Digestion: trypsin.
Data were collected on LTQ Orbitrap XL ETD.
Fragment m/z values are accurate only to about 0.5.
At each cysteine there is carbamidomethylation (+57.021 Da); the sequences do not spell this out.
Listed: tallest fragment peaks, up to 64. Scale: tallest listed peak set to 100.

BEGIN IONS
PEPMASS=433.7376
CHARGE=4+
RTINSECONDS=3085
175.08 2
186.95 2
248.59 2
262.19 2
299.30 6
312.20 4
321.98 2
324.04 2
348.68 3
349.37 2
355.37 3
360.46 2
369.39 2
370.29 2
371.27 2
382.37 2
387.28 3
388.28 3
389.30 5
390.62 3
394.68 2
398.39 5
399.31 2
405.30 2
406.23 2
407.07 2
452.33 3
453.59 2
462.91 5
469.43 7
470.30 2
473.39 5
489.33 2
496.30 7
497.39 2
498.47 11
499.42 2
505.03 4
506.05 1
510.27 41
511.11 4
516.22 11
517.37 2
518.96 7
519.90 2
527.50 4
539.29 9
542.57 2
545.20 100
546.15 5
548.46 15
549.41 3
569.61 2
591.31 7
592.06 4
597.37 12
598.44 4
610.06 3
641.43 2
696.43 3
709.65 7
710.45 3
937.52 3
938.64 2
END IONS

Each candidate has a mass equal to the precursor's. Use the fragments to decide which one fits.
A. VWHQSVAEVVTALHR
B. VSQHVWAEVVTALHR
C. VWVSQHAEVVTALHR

B, that is, VSQHVWAEVVTALHR.

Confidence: secure
Explained peaks: 312.20 [y2] | 398.39 [y7++] | 452.33 [b4] | 462.91 [y8++] | 469.43 [b8++] | 496.30 [y4] | 497.39 [y4 13C] | 498.47 [y9++] | 516.22 [y13+++] | 518.96 [b9++] | 539.29 [y14-H2O+++] | 545.20 [y14+++] | 591.31 [y10++] | 597.37 [y5] | 598.44 [y5 13C] | 696.43 [y6] | 709.65 [y12++] | 937.52 [b8] | 938.64 [b8 13C]